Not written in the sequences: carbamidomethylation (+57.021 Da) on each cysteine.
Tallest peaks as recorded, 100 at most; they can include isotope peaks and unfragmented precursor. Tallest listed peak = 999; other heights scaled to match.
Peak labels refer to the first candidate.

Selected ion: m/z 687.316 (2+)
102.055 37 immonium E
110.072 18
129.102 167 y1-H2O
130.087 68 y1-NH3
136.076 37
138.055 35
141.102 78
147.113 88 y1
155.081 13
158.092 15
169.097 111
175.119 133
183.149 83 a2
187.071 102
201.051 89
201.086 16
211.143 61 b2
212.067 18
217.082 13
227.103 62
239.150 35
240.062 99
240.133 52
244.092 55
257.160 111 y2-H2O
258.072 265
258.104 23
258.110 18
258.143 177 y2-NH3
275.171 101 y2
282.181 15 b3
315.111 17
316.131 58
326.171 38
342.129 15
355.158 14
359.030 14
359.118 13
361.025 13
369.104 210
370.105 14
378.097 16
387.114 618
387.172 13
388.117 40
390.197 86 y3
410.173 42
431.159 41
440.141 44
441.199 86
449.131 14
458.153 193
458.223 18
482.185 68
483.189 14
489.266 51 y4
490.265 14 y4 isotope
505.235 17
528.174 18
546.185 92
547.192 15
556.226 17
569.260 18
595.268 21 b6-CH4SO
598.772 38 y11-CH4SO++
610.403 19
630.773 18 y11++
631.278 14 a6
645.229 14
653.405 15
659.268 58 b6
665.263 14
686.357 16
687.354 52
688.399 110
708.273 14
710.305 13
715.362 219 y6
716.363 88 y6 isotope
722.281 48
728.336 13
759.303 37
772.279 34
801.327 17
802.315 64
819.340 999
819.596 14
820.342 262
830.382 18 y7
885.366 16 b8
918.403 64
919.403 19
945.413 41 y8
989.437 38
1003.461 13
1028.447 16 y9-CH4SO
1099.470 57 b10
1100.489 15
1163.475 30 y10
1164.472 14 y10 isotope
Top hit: LPAM[Oxidation]DDPEVDQK [99%]
Modified residues: oxidation on M4 | Calculated mass: 1372.6180 Da | From protein: Lysine--tRNA ligase (PHATRDRAFT_42289, B7GAE4) | Organism: Phaeodactylum tricornutum | Observed mass: 1372.617 Da

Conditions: Sample source (organism): Phaeodactylum tricornutum. Protease for the digest: trypsin. Instrument used: Q Exactive HF. Fragmentation used: HCD.